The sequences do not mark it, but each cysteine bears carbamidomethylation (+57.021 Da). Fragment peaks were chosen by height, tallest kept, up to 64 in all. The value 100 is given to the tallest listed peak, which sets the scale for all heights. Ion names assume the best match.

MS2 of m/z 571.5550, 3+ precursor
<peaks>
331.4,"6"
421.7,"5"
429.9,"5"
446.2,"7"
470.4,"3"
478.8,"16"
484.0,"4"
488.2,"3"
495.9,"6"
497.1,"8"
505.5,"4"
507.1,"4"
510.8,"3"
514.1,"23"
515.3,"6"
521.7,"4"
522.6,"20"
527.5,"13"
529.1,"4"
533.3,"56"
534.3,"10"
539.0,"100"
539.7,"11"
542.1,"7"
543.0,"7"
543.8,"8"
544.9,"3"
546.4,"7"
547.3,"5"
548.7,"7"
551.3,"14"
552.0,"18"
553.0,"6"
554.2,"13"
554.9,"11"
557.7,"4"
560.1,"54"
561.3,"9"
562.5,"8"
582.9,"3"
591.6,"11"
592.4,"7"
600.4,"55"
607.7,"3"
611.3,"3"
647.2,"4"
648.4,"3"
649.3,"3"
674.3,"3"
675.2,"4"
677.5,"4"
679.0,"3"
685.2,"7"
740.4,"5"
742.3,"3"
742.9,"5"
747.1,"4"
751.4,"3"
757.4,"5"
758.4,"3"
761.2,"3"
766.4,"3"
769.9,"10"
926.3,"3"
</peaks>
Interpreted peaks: 446.2 y_4; 675.2 y_6; 478.8 y_8++; 600.4 y_11++; 514.1 b_5; 757.4 b_8; 769.9 b_15++; 551.3 y_11-H3PO4++; 554.2 b_6-NH3; 539.0 precursor-H3PO4+++
Proposed peptide: NDNGIGGENS(+79.97)NDDGVR
Chance of being right: 99%
Lower-ranked matches: none
Modifications: phosphorylation on S10
Formula: C61H98N23O33P
Calculated mass: 1711.6435 Da
Precursor error: -0.2 ppm
Share of listed intensity explained: 37%
Bond coverage: 5 of 15
Neutral mass: 1711.643 Da

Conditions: The analysed material came from Arabidopsis thaliana. enzyme=trypsin. Instrument of acquisition: LTQ Orbitrap. Fragments were measured at unit resolution, so match them within 0.5 m/z.